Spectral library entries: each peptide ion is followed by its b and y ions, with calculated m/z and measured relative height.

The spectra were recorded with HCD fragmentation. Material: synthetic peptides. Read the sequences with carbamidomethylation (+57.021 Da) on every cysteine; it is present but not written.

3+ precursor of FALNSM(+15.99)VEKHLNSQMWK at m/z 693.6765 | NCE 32
147.113   396 [y(1)]
219.113   1000 [b(2)]
332.197   81 [b(3)]
333.192   309 [y(2)]
464.233   119 [y(3)]
522.258   106 [y(8)^2+]
586.306   81 [y(9)^2+]
587.290   38 [b(10)^2+]
592.291   50 [y(4)]
643.832   41 [b(11)^2+]
650.827   33 [y(10)^2+]
679.323   117 [y(5)]
700.361   103 [y(11)^2+]
700.853   56 [b(12)^2+]
773.879   60 [y(12)^2+]
793.366   210 [y(6)]
808.398   81 [b(14)^2+]
817.395   323 [y(13)^2+]
874.416   423 [y(14)^2+]
906.450   205 [y(7)]
930.958   380 [y(15)^2+]
966.477   147 [y(16)^2+]
966.958   162 [b(16)^2+]
1043.509   264 [y(8)]
1171.604   89 [y(9)]
1300.647   53 [y(10)]
1399.715   32 [y(11)]

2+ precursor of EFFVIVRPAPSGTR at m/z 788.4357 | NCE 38
175.119   423 [y(1)]
276.167   29 [y(2)]
277.118   1000 [b(2)]
333.188   39 [y(3)]
420.220   17 [y(4)]
421.236   35 [y(8)^2+]
424.187   646 [b(3)]
470.770   35 [y(9)^2+]
517.273   115 [y(5)]
523.255   206 [b(4)]
527.312   39 [y(10)^2+]
576.846   37 [y(11)^2+]
588.310   40 [y(6)]
622.345   19 [b(11)^2+]
636.339   45 [b(5)]
650.380   51 [y(12)^2+]
685.363   687 [y(7)]
723.914   153 [y(13)^2+]
735.408   35 [b(6)]
841.464   13 [y(8)]
891.509   65 [b(7)]
940.532   18 [y(9)]
988.561   7 [b(8)]
1053.616   17 [y(10)]
1059.599   25 [b(9)]
1152.685   5 [y(11)]
1243.683   10 [b(11)]
1299.753   4 [y(12)]
1300.705   18 [b(12)]
1401.753   21 [b(13)]

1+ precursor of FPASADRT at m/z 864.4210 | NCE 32
245.128   142 [b(2)]
276.167   1000 [y(2)]
316.166   101 [b(3)]
403.198   123 [b(4)]
549.263   114 [y(5)]
589.262   166 [b(6)]
620.300   108 [y(6)]
717.353   180 [y(7)]
745.363   450 [b(7)]

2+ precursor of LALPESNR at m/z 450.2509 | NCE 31
175.119   33 [y(1)]
185.128   419 [b(2)]
289.162   5 [y(2)]
298.213   29 [b(3)]
301.648   469 [y(5)^2+]
358.190   53 [y(6)^2+]
376.194   115 [y(3)]
505.237   109 [y(4)]
602.289   1000 [y(5)]
715.373   136 [y(6)]
786.410   78 [y(7)]

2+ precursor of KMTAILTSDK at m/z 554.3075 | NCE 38
147.113   731 [y(1)]
260.143   217 [b(2)]
262.140   383 [y(2)]
349.172   734 [y(3)]
361.190   36 [b(3)]
450.219   1000 [y(4)]
545.312   325 [b(5)]
563.304   843 [y(5)]
658.396   115 [b(6)]
676.388   360 [y(6)]
747.425   318 [y(7)]
848.472   816 [y(8)]
961.502   130 [b(9)]
979.513   436 [y(9)]

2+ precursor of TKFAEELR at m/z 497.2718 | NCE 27
175.119   23 [y(1)]
230.150   298 [b(2)]
288.203   76 [y(2)]
377.218   90 [b(3)]
382.701   9 [y(6)^2+]
417.246   33 [y(3)]
446.748   122 [y(7)^2+]
448.255   19 [b(4)]
546.288   63 [y(4)]
577.298   9 [b(5)]
617.325   270 [y(5)]
706.341   19 [b(6)]
764.394   1000 [y(6)]
819.425   5 [b(7)]
892.489   5 [y(7)]

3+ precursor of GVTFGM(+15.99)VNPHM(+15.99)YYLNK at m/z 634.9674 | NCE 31
147.113   777 [y(1)]
157.097   828 [b(2)]
258.145   636 [b(3)]
261.156   1000 [y(2)]
374.240   283 [y(3)]
492.734   126 [y(7)^2+]
541.260   155 [y(8)^2+]
749.844   702 [y(12)^2+]
1081.514   498 [y(8)]
1195.556   123 [y(9)]

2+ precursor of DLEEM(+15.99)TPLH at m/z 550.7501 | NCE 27
156.077   259 [y(1)]
229.118   645 [b(2)]
269.161   42 [y(2)]
307.652   36 [y(5)^2+]
358.161   171 [b(3)]
366.214   540 [y(3)]
372.173   30 [y(6)^2+]
436.695   70 [y(7)^2+]
467.261   271 [y(4)]
487.203   56 [b(4)]
493.237   56 [y(8)^2+]
614.297   305 [y(5)]
634.239   21 [b(5)]
735.287   19 [b(6)]
743.339   622 [y(6)]
872.382   1000 [y(7)]

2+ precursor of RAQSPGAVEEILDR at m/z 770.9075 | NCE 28
175.119   1000 [y(1)]
228.146   25 [b(2)]
290.146   36 [y(2)]
356.204   20 [b(3)]
384.212   22 [b(8)^2+]
403.230   29 [y(3)]
443.236   104 [b(4)]
448.733   66 [b(9)^2+]
513.254   118 [b(10)^2+]
516.314   255 [y(4)]
549.793   39 [y(10)^2+]
569.796   51 [b(11)^2+]
597.310   27 [b(6)]
645.357   164 [y(5)]
668.347   59 [b(7)]
767.416   110 [b(8)]
896.458   174 [b(9)]
1025.501   319 [b(10)]
1098.579   161 [y(10)]
1138.585   103 [b(11)]
1185.611   61 [y(11)]
1251.669   60 [b(12)]
1313.670   32 [y(12)]
1366.696   599 [b(13)]
1384.707   131 [y(13)]

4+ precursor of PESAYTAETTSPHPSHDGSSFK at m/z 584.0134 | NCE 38
147.113   930 [y(1)]
227.103   812 [b(2)]
294.181   512 [y(2)]
314.135   304 [b(3)]
385.172   402 [b(4)]
389.180   103 [y(7)^2+]
468.245   85 [y(4)]
481.222   168 [y(9)^2+]
525.267   316 [y(5)]
548.235   228 [b(5)]
549.752   223 [y(10)^2+]
565.253   467 [b(16)^3+]
598.278   110 [y(11)^2+]
640.294   266 [y(6)]
641.794   168 [y(12)^2+]
649.283   135 [b(6)]
692.318   131 [y(13)^2+]
777.353   214 [y(7)]
807.363   118 [y(15)^2+]
864.385   172 [y(8)]
961.437   1000 [y(9)]
1195.549   101 [y(11)]

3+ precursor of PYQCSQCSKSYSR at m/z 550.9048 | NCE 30
175.119   85 [y(1)]
261.123   328 [b(2)]
262.151   30 [y(2)]
320.674   33 [y(5)^2+]
389.182   169 [b(3)]
425.214   85 [y(3)]
444.206   89 [y(7)^2+]
508.235   50 [y(8)^2+]
512.246   335 [y(4)]
551.751   159 [y(9)^2+]
631.766   752 [y(10)^2+]
640.341   91 [y(5)]
695.796   773 [y(11)^2+]
727.373   160 [y(6)]
764.303   31 [b(6)]
777.327   1000 [y(12)^2+]
887.404   153 [y(7)]
1015.463   68 [y(8)]
1102.495   107 [y(9)]
1262.525   74 [y(10)]

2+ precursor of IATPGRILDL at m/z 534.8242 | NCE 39
132.102   173 [y(1)]
185.128   1000 [b(2)]
247.129   164 [y(2)]
286.176   105 [b(3)]
360.213   10 [y(3)]
383.229   14 [b(4)]
392.240   411 [y(7)^2+]
442.764   12 [y(8)^2+]
469.277   72 [b(9)^2+]
596.352   23 [b(6)]
629.398   20 [y(5)]
686.420   228 [y(6)]
783.472   844 [y(7)]
822.520   13 [b(8)]
884.520   191 [y(8)]
937.547   78 [b(9)]
955.557   170 [y(9)]

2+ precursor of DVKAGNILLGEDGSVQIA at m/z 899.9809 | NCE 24
203.139   242 [y(2)]
331.198   371 [y(3)]
343.198   58 [b(3)]
414.235   81 [b(4)]
430.266   59 [y(4)]
471.256   41 [b(5)]
574.320   23 [y(6)]
585.299   76 [b(6)]
641.836   28 [b(13)^2+]
685.352   85 [b(14)^2+]
689.346   49 [y(7)]
698.383   245 [b(7)]
734.886   148 [b(15)^2+]
792.933   56 [y(16)^2+]
798.915   1000 [b(16)^2+]
811.467   301 [b(8)]
818.389   28 [y(8)]
842.467   21 [y(17)^2+]
855.457   903 [b(17)^2+]
875.411   353 [y(9)]
924.551   575 [b(9)]
981.573   67 [b(10)]
988.495   189 [y(10)]
1101.579   89 [y(11)]
1110.615   134 [b(11)]
1225.642   65 [b(12)]
1282.664   42 [b(13)]
1369.696   65 [b(14)]
1468.764   173 [b(15)]
1596.823   35 [b(16)]

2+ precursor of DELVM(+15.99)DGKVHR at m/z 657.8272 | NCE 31
175.119   404 [y(1)]
245.077   1000 [b(2)]
312.178   276 [y(2)]
358.161   996 [b(3)]
411.246   180 [y(3)]
429.716   234 [y(7)^2+]
457.229   211 [b(4)]
479.250   428 [y(8)^2+]
535.792   491 [y(9)^2+]
596.363   456 [y(5)]
600.314   120 [y(10)^2+]
711.390   422 [y(6)]
858.425   758 [y(7)]
957.493   322 [y(8)]
1070.578   77 [y(9)]
1140.535   60 [b(10)]